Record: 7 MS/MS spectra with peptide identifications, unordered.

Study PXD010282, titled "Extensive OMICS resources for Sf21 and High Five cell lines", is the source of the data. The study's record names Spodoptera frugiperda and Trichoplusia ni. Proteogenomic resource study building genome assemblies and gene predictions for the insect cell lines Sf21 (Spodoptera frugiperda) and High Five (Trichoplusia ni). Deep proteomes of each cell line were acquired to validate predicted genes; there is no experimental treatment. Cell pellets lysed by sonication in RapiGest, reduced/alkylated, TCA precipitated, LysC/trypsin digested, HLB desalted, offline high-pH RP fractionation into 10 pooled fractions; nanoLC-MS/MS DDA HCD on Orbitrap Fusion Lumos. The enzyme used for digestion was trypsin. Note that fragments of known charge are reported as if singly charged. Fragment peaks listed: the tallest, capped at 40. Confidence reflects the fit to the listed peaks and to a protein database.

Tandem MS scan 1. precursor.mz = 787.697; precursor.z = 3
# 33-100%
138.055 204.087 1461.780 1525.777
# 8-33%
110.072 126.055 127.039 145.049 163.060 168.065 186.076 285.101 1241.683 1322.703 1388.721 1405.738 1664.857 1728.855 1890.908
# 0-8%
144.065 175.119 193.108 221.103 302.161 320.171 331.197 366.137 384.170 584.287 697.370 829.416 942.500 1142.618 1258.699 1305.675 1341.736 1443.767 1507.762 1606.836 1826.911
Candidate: HM(ox)VTVIHN(HexNAc2Hex3Fuc1)VTR
Match probability: 90%
Elemental formula: C96H161N21O45S | Order not fixed by the main ion series: H1-M2, T4-V5, H7-T10
Identified fragments:
1525.777  Y1
138.055  HexNAc fragment
204.087  HexNAc
1728.855  Y2
168.065  HexNAc-2H2O
285.101  b2
186.076  HexNAc-H2O
110.072  immonium H
1322.703  Y0
1890.908  Y3
221.103  b2-CH4SO
366.137  HexHexNAc
144.065  HexNAc fragment
320.171  b3-CH4SO
384.170  b3
697.370  b6
175.119  y1
584.287  b5

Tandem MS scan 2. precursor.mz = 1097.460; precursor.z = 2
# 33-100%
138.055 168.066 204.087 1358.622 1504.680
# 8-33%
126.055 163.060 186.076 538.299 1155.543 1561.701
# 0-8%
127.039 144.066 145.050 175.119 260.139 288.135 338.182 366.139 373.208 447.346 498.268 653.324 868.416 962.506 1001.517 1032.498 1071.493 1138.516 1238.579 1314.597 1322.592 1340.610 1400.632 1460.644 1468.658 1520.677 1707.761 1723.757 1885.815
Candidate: TWTN(HexNAc2Hex3Fuc1)DSIYR
Match probability: 90%
Elemental formula: C91H140N16O46 | Order not fixed by the main ion series: T1-W2, T3-N4, S6-I7
Identified fragments:
1358.622  Y1
204.087  HexNAc
138.055  HexNAc fragment
168.066  HexNAc-2H2O
1504.680  Y1+Fuc
186.076  HexNAc-H2O
1155.543  Y0
538.299  y4
1561.701  Y2
366.139  HexHexNAc
144.066  HexNAc fragment
260.139  a2
288.135  b2
175.119  y1
1707.761  Y2+Fuc
1723.757  Y3
868.416  y7
338.182  y2
1885.815  Y4
653.324  y5

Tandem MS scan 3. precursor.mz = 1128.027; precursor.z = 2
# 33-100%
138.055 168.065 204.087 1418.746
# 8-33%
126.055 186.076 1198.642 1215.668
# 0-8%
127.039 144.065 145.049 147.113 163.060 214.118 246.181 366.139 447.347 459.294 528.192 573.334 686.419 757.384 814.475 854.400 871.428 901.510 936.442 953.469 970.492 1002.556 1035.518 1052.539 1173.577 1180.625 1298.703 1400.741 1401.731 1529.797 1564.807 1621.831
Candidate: VN(HexNAc2Hex3Fuc1)TSQLNNVVK picked at isotope +1
Match probability: 90%
Elemental formula: C91H156N18O47 | Order not fixed by the main ion series: V1-N2
Identified fragments:
204.087  HexNAc
138.055  HexNAc fragment
1418.746  Y1
168.065  HexNAc-2H2O
186.076  HexNAc-H2O
1215.668  Y0
366.139  HexHexNAc
1002.556  y9
573.334  y5
144.065  HexNAc fragment
686.419  y6
901.510  y8
953.469  b9-NH3
970.492  b9
1621.831  Y2
1052.539  b10-NH3
528.192  Hex2HexNAc
147.113  y1
1564.807  Y1+Fuc
814.475  y7
459.294  y4
246.181  y2
871.428  b8
214.118  b2
854.400  b8-NH3
757.384  b7

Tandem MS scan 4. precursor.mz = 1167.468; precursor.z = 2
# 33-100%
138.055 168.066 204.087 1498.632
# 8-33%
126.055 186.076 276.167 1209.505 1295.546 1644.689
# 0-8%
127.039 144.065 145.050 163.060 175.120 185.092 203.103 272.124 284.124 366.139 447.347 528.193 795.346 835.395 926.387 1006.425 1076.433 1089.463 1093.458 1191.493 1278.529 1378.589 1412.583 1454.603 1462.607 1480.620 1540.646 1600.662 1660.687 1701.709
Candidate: TTSPGEMSN(HexNAc2Hex3Fuc1)DTR
Match probability: 90%
Elemental formula: C89H148N18O52S | Order not fixed by the main ion series: P4-D10
Identified fragments:
204.087  HexNAc
138.055  HexNAc fragment
1498.632  Y1
168.066  HexNAc-2H2O
186.076  HexNAc-H2O
1644.689  Y1+Fuc
276.167  y2
1295.546  Y0
366.139  HexHexNAc
144.065  HexNAc fragment
1006.425  y9
1701.709  Y2
185.092  b2-H2O
272.124  b3-H2O
1093.458  y10
528.193  Hex2HexNAc
203.103  b2
175.120  y1
284.124  int(PGE)
1076.433  y10-NH3

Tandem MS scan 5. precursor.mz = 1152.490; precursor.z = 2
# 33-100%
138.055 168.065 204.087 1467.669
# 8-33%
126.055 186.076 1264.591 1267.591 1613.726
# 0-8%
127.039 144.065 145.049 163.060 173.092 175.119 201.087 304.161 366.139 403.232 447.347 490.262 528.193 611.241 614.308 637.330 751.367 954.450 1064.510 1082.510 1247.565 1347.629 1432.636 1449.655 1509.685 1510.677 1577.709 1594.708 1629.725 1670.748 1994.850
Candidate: AEGGAQN(HexNAc2Hex3Fuc1)FSVER picked at isotope +1
Match probability: 90%
Elemental formula: C92H147N19O49 | Order not fixed by the main ion series: A1-E2, G3-Q6
Identified fragments:
204.087  HexNAc
1467.669  Y1
138.055  HexNAc fragment
168.065  HexNAc-2H2O
1613.726  Y1+Fuc
186.076  HexNAc-H2O
1264.591  Y0
490.262  y4
366.139  HexHexNAc
144.065  HexNAc fragment
175.119  y1
1670.748  Y2
637.330  y5
1064.510  y10
304.161  y2
528.193  Hex2HexNAc
201.087  b2
403.232  y3
173.092  a2
751.367  y6
611.241  b7-NH3
1994.850  Y4

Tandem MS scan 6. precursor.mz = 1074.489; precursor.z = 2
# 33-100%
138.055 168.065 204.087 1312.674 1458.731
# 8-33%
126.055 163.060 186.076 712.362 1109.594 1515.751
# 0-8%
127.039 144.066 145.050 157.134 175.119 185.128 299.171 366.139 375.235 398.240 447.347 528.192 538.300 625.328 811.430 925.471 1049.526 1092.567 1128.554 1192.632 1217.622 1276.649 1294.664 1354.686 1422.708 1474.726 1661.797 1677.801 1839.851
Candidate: AIN(HexNAc2Hex3Fuc1)VSSYTVR
Match probability: 90%
Elemental formula: C88H146N16O45 | Order not fixed by the main ion series: A1-I2, T8-V9
Identified fragments:
1312.674  Y1
204.087  HexNAc
138.055  HexNAc fragment
1458.731  Y1+Fuc
168.065  HexNAc-2H2O
186.076  HexNAc-H2O
1109.594  Y0
712.362  y6
1515.751  Y2
366.139  HexHexNAc
144.066  HexNAc fragment
175.119  y1
811.430  y7
157.134  a2
625.328  y5
925.471  y8
1677.801  Y3
528.192  Hex2HexNAc
398.240  b4
1839.851  Y4
185.128  b2
375.235  y3
538.300  y4
299.171  b3
1661.797  Y2+Fuc

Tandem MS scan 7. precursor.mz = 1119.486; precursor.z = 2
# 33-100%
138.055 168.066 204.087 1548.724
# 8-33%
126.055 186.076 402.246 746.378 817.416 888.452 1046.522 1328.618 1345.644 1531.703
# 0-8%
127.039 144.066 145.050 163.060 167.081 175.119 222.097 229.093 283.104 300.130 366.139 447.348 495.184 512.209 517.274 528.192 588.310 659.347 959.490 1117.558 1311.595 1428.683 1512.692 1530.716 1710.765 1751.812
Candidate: NN(HexNAc2Hex3)ASAAASAADNLR
Match probability: 90%
Elemental formula: C86H144N22O47 | Order not fixed by the main ion series: N12-L13
Identified fragments:
1548.724  Y1
204.087  HexNAc
138.055  HexNAc fragment
168.066  HexNAc-2H2O
186.076  HexNAc-H2O
1345.644  Y0
402.246  y3
1046.522  y11
817.416  y8
888.452  y9
746.378  y7
366.139  HexHexNAc
959.490  y10
1117.558  y12
144.066  HexNAc fragment
659.347  y6
300.130  b3
175.119  y1
283.104  b3-NH3
588.310  y5
229.093  b2
1751.812  Y2
517.274  y4
528.192  Hex2HexNAc
512.209  b6-NH3